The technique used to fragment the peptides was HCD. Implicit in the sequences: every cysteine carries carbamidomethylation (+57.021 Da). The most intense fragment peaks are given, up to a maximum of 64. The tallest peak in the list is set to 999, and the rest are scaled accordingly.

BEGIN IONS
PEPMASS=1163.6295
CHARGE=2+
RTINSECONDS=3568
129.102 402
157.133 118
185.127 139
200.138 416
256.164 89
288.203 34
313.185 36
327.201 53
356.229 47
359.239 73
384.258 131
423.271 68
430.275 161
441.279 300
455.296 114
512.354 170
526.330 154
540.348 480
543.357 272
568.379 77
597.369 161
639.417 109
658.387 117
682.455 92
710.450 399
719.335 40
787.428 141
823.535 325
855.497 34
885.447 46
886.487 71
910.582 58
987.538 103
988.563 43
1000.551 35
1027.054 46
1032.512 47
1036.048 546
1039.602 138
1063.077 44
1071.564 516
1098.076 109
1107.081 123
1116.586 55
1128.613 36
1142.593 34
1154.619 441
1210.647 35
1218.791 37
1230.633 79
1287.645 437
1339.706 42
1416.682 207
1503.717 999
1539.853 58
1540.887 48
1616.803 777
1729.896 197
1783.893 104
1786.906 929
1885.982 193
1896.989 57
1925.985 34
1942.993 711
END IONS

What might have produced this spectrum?
AIAKGVGIISEGNETVEDIAARL (prob. 99%)

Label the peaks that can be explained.
288.203: y2; 359.239: y3; 430.275: y4; 543.357: y5; 658.387: y6; 787.428: y7; 886.487: y8; 987.538: y9; 1116.586: y10; 1230.633: y11; 1287.645: y12; 1416.682: y13; 1503.717: y14; 1616.803: y15; 1729.896: y16; 1786.906: y17; 1885.982: y18; 1942.993: y19; 1036.048: y20^2+; 1071.564: y21^2+; 185.127: b2; 256.164: b3; 384.258: b4; 441.279: b5; 540.348: b6; 597.369: b7; 710.450: b8; 823.535: b9; 1039.602: b11; 1339.706: b14; 1783.893: b18; 1896.989: b19; 1098.076: b22^2+; 526.330: y5-NH3; 885.447: y17-NH3^2+; 1925.985: y19-NH3; 1027.054: y20-H2O^2+; 423.271: b5-H2O; 157.133: a2; 512.354: a6; 682.455: a8; 1154.619: precursor-H2O^2+; 200.138: internal AK; 327.201: internal GVGI; 356.229: internal AKGV

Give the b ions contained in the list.
b2, b3, b4, b5, b6, b7, b8, b9, b11, b14, b18, b19 and b22.

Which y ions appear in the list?
y2, y3, y4, y5, y6, y7, y8, y9, y10, y11, y12, y13, y14, y15, y16, y17, y18, y19, y20 and y21.